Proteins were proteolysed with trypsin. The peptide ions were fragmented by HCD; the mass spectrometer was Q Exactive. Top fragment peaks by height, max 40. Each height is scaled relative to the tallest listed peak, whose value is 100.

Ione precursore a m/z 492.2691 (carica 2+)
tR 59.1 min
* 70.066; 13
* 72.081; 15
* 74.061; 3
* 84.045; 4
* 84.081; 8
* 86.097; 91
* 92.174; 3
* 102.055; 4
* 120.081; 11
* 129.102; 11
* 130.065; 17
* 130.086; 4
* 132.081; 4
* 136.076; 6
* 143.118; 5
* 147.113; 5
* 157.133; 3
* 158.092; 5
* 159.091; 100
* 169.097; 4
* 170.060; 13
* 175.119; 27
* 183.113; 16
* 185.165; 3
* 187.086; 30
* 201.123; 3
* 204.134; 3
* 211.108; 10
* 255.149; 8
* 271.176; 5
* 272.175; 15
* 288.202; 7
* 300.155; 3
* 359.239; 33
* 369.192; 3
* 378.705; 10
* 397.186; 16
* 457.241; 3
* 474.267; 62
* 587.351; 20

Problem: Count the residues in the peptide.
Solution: Residue count: 8.

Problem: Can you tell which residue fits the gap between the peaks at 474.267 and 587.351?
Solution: Observed 113.084, residue mass 113.084, matched to leucine or isoleucine (L/I).

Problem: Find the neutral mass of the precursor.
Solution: The expression (m/z − 1.00728) × 2 evaluates to 982.524 Da.

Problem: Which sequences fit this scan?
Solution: (-17.03)-QVWIDALR
Reliability: confident

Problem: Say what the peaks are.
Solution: 159.091: imm W | 86.097: imm L/I | 474.267: y4 | 359.239: y3 | 175.119: y1 | 587.351: y5 | 183.113: a2 | 397.186: b3 | 72.081: imm V | 211.108: b2 | 378.705: y6-NH3 2+ | 288.202: y2 | 158.092: y1-NH3 | 271.176: y2-NH3 | 84.045: a1 | 300.155: int(IDA) | 369.192: a3 | 457.241: y4-NH3

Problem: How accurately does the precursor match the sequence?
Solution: The theoretical value, m/z 492.2691, yields a relative error of 0.0 ppm.

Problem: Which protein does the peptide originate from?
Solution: 6-phosphogluconate dehydrogenase, decarboxylating (gnd, B6ERV5), residues 315 to 322.

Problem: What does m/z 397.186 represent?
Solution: The ion b3 gives the peak at m/z 397.186; it corresponds to the first 3 residues (QVW), charge 1+.

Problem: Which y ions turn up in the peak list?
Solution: y1, y2, y3, y4 and y5.